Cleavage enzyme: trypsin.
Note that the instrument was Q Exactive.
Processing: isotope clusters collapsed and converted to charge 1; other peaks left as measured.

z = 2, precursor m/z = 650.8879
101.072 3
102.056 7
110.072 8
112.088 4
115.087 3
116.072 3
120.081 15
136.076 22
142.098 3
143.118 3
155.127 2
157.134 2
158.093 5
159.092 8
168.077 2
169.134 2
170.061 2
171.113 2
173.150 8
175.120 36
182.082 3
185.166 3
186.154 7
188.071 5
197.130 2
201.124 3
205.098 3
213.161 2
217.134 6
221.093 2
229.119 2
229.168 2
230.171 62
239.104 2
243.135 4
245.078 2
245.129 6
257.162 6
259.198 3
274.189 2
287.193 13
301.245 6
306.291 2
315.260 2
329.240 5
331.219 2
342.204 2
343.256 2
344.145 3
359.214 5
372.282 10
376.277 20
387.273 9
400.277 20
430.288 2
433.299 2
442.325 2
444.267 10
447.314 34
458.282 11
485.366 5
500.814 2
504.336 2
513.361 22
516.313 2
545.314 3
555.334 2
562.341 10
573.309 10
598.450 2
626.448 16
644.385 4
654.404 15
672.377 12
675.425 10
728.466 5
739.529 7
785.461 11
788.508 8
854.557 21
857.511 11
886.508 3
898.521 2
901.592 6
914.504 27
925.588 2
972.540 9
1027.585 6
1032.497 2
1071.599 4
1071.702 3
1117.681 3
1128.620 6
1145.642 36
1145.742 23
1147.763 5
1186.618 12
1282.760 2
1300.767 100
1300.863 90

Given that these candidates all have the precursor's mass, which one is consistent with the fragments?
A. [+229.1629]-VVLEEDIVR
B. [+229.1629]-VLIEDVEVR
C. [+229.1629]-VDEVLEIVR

[+229.1629]-VDEVLEIVR, option C. How many b and y ions match? 7 for A, 6 for B and 14 for C.

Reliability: 99%
Ions assigned:
y(1)	175.120
y(2)	274.189
y(3)	387.273
y(4)	516.313
y(6)	728.466
y(7)	857.511
y(8)	972.540
b(1)	329.240
b(2)	444.267
b(3)	573.309
b(4)	672.377
b(5)	785.461
b(6)	914.504
b(7)	1027.585
y(1)-NH3	158.093
y(2)-NH3	257.162
a(1)	301.245
a(3)	545.314
a(4)	644.385
a(6)	886.508
parent	1300.767
imm(E)	102.056
imm(R-NH3)	112.088
intact tag	230.171